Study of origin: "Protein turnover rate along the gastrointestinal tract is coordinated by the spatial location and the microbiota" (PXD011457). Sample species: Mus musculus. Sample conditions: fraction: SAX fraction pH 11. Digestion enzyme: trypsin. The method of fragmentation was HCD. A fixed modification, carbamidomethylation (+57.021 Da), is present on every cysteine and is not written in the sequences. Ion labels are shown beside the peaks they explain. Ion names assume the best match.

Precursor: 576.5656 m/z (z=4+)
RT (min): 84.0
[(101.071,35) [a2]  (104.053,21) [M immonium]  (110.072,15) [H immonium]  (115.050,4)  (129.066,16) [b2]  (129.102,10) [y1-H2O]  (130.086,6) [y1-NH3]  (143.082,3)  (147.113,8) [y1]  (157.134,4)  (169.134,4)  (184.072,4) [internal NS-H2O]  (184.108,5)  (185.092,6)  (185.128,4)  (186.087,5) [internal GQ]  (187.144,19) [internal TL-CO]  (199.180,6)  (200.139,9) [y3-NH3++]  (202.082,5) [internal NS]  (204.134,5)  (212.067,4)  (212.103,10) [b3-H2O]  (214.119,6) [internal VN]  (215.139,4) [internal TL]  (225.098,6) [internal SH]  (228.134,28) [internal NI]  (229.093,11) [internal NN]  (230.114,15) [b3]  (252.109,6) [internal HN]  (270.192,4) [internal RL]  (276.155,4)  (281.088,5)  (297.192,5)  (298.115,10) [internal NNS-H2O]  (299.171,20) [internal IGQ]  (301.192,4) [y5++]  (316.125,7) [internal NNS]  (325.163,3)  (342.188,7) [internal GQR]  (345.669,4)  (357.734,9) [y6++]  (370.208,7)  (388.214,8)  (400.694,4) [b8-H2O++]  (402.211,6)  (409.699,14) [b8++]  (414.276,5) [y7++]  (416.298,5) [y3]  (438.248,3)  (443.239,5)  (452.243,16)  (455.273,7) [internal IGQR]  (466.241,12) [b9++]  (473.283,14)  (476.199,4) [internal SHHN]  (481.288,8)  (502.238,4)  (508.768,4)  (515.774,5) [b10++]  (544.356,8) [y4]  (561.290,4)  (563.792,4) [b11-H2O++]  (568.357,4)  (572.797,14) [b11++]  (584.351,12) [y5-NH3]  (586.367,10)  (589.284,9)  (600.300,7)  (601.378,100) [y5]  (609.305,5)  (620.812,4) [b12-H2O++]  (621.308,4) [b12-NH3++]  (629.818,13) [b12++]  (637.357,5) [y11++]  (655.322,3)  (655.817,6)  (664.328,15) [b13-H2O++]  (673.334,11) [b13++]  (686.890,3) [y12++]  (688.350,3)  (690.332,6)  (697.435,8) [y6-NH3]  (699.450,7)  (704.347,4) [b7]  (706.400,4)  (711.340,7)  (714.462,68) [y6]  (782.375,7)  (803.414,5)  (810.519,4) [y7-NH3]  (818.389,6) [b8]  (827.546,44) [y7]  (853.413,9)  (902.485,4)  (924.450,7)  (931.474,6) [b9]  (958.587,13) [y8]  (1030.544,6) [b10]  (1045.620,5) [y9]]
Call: GATLSHHNIVNNSMLIGQRLK, 99%
Elemental formula: C98H167N33O29S
Calculated mass: 2302.2328 Da
Intensity explained: 74%
Protein: Medium-chain acyl-CoA ligase ACSF2, mitochondrial (Acsf2, Q8VCW8)
Location: 272-292
Stretches of unproven order: G1-A2, L4-H7, R19-L20